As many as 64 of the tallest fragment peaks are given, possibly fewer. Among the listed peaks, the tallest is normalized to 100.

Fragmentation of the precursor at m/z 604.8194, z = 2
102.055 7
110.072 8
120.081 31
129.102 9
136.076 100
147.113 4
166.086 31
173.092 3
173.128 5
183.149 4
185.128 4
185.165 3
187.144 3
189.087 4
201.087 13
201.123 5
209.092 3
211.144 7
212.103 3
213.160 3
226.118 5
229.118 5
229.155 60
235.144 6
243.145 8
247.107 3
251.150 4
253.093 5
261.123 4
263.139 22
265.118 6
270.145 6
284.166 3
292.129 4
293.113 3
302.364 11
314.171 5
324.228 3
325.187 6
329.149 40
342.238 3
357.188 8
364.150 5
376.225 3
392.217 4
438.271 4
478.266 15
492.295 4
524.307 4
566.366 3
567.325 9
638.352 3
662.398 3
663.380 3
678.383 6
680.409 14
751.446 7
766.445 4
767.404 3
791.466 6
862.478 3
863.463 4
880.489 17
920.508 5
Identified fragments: 102.055: immonium E, 120.081: immonium F, 136.076: immonium Y, 166.086: y1, 173.092: internal AE-28, 183.149: internal PL-28, 185.128: internal IA, 201.087: internal AE, 211.144: internal PL, 212.103: internal NP, 226.118: b2-17, 243.145: b2, 265.118: internal EY-28, 284.166: b5^2+, 293.113: internal EY, 314.171: internal IAE, 324.228: internal PLI, 325.187: internal NPL, 329.149: y2, 357.188: b3, 364.150: internal AEY, 376.225: b7^2+, 438.271: internal NPLI, 524.307: internal PLIAE, 567.325: b5, 662.398: b6-18, 663.380: b6-17, 680.409: b6, 751.446: b7, 862.478: b8-18, 863.463: b8-17, 880.489: b8
Likeliest peptide: NKNPLIAEYF (high, 99%)
Modifications: none | Formula: C57H85N13O16 | Theoretical neutral mass: 1207.6237 Da | Mass error: +0.4 ppm | Intensity explained: 61% | Backbone bonds with an ion: 7 of 9 | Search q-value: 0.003 | Residues the ladder does not order: N1-K2, P4-L5

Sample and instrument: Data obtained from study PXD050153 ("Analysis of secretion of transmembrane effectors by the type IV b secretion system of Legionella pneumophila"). Derived from Legionella pneumophila. The sample was digested using trypsin. How were the spectra acquired? On Q Exactive, using HCD.